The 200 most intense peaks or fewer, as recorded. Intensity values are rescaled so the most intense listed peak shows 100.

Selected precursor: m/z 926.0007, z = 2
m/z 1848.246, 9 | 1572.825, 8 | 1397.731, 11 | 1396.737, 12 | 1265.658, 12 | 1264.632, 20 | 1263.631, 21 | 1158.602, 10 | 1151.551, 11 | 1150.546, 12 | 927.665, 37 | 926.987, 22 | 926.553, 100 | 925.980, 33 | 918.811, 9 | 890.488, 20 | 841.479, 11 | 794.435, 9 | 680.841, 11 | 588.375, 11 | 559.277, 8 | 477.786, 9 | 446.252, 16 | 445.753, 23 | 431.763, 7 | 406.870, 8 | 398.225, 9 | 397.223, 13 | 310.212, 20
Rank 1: TLKNEYGTQDIPIVLF
How sure: 90%
Also possible: nothing close
Modifications: none
Chemical formula: C86H135N19O26
Calculated mass: 1849.9826 Da
Error: +2.3 ppm
Species: Myxococcus xanthus
Precursor neutral mass: 1849.987 Da
Fragment assignments: [(310.212, "PIV internal"), (588.375, "y(5)"), (680.841, "b(12) 2+"), (1150.546, "b(10)"), (1151.551, "b(10) isotope"), (1263.631, "b(11)"), (1264.632, "b(11) isotope"), (1265.658, "y(11)"), (1572.825, "b(14)")]

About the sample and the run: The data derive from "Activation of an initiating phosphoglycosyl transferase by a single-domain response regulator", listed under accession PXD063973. Species sampled: Myxococcus xanthus DK 1622. Sample conditions: strain: DK1622 background; material: cells. Enzyme used for proteolysis: trypsin. Peptides were fragmented with HCD and the spectra were recorded on Orbitrap Exploris 480.